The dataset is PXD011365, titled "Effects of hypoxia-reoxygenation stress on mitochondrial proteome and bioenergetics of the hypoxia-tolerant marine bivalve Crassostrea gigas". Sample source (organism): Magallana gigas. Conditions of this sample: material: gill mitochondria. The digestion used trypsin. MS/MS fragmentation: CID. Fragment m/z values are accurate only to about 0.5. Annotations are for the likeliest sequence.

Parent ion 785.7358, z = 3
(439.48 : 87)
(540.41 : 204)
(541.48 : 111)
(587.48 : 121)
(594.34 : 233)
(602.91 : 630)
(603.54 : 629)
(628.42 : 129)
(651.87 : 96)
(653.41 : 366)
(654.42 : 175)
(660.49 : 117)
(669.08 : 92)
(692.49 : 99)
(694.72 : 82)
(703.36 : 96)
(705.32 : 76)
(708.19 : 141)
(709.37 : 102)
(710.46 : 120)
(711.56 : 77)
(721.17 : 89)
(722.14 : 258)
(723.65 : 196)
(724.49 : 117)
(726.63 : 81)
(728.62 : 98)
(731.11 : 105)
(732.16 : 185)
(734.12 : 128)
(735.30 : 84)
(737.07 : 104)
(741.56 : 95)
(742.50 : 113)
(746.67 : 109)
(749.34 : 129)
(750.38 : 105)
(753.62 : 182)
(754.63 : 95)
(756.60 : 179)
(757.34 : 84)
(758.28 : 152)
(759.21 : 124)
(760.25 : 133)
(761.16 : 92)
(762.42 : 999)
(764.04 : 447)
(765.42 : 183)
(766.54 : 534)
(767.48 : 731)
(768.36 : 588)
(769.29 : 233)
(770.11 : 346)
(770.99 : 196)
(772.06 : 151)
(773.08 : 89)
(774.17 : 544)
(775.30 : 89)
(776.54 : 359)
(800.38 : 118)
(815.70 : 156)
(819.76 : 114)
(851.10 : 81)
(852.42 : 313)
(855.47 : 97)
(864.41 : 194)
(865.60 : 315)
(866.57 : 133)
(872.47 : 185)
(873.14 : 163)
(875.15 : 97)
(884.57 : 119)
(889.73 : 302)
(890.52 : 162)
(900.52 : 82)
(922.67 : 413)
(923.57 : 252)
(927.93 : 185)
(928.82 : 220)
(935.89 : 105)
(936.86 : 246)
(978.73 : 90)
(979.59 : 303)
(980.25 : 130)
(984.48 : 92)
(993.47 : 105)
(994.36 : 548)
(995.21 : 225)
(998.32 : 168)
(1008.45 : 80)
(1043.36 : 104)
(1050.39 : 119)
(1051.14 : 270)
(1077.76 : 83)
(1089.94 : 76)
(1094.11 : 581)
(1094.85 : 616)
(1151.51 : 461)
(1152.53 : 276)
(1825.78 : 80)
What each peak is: 540.41 -> y4; 653.41 -> y5 +I; 766.54 -> y6 +I; 865.60 -> y7 +V; 602.91 -> y10(2+) +PNK; 660.49 -> y11(2+) +D; 734.12 -> y12(2+) +F; 815.70 -> y13(2+) +Y; 936.86 -> y15(2+) +QN; 994.36 -> y16(2+) +D; 1094.11 -> y18(2+) +SL; 762.42 -> y19(3+) +P; 1151.51 -> b10; 852.42 -> b15(2+); 594.34 -> b6-18; 737.07 -> b13-18(2+); 872.47 -> b8-17 or y14(2+); 654.42 -> y5 13C; 866.57 -> y7 13C; 1152.53 -> b10 13C
Ranking:
- APSLDQNYFDPNKVIIYTTR	0.99
PTMs: none | Molecular formula: C107H163N27O33 | Monoisotopic mass: 2354.1907 Da | Cleavages seen: 12 of 19 | Neutral mass: 2354.186 Da